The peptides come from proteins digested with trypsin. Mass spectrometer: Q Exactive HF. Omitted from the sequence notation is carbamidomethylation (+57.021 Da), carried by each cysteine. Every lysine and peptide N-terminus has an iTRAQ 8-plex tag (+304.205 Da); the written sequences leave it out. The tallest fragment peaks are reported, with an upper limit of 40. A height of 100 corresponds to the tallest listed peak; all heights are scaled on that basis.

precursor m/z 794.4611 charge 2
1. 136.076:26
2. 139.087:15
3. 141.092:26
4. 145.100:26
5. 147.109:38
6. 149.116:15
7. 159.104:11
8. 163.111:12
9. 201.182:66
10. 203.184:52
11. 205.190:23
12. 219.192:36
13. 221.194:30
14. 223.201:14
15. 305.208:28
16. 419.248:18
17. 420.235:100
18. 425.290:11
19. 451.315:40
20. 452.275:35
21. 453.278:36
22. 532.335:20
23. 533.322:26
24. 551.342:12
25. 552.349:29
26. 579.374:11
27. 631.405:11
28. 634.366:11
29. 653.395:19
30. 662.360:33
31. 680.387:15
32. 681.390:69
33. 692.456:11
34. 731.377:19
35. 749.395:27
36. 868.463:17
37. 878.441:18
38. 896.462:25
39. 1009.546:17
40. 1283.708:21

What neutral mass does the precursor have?
The neutral mass is 1586.908 Da, from (m/z − 1.00728) × 2.

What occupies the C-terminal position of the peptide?
Lysine, symbol K.

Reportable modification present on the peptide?
No.

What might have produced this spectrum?
DLESFLQK 0.99

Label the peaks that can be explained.
451.32,y1
579.37,y2
692.46,y3
420.24,b1
533.32,b2
662.36,b3
749.40,b4
896.46,b5
1009.55,b6
731.38,b4-H2O
634.37,a3
868.46,a5
305.21,cleaved tag